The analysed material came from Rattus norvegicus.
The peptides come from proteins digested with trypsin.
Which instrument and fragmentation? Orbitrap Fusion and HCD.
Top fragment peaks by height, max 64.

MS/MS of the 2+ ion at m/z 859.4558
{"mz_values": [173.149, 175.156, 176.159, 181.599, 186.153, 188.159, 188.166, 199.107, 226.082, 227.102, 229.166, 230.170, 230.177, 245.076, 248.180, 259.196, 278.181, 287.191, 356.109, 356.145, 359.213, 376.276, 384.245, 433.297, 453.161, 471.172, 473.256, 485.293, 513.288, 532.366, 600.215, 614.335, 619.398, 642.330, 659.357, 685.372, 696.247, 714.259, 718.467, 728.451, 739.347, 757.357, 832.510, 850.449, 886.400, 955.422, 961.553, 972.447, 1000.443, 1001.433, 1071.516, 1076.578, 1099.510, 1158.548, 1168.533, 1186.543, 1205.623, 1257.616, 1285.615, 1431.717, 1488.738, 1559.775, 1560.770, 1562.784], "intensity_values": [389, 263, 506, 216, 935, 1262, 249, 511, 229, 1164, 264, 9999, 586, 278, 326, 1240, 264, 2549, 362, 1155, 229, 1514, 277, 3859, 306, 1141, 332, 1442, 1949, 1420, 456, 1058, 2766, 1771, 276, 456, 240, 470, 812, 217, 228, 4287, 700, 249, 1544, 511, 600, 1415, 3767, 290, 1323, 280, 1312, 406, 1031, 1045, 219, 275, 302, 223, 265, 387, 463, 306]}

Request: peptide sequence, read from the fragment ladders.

The precursor's neutral mass is 1716.897 Da, given m/z 859.4558 and charge 2+.

y ions: C-terminus first, starting mass water plus a proton (19.018):
y1 376.276: +357.258 = K(+229.16)
y2 433.297: +57.021 = G
y3 532.366: +99.069 = V
y4 619.398: +87.032 = S
y5 718.467: +99.069 = V
y6 832.510: +114.043 = N
y7 961.553: +129.043 = E
y8 1076.578: +115.025 = D
y9 1205.623: +129.045 = E
y11 1431.717: +226.094 = tentatively E + P, order unknown
Whole peptide (MH+) minus the last y ion: 286.19 = G with the terminal +229.16

b series | from N-terminus | start H+ (1.007):
b1 287.191: +286.184 = G with the terminal +229.16
b2 384.245: +97.054 = P
b3 513.288: +129.043 = E
b4 642.330: +129.042 = E
b5 757.357: +115.027 = D
b6 886.400: +129.043 = E
b7 1000.443: +114.043 = N
b8 1099.510: +99.067 = V
b9 1186.543: +87.033 = S
b10 1285.615: +99.072 = V
Subtract the last b ion from the whole peptide (MH+, less water): 414.28 = tentatively G + K(+229.16), order unknown

matched_peptide = (tmt)-GPEEDENVSVGK(tmt); calculated_mass = 1716.894 Da.

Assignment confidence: 99%
Fragment matches: [(230.170, "intact tag"), (757.357, "b5"), (433.297, "y2"), (1000.443, "b7"), (619.398, "y4"), (287.191, "b1"), (513.288, "b3"), (642.330, "b4"), (886.400, "b6"), (376.276, "y1"), (485.293, "a3"), (532.366, "y3"), (972.447, "a7"), (1071.516, "a8"), (1099.510, "b8"), (259.196, "a1"), (227.102, "internal PE"), (356.145, "internal PEE"), (471.172, "internal PEED"), (614.335, "a4"), (1186.543, "b9"), (1168.533, "b9-H2O"), (718.467, "y5"), (832.510, "y6"), (961.553, "y7"), (199.107, "internal PE-CO"), (714.259, "internal PEEDEN"), (600.215, "internal PEEDE"), (1158.548, "a9"), (1285.615, "b10"), (1076.578, "y8"), (245.076, "internal ED"), (384.245, "b2"), (1257.616, "a10"), (850.449, "p-H2O(2+)"), (739.347, "b5-H2O"), (1431.717, "y11"), (1205.623, "y9")]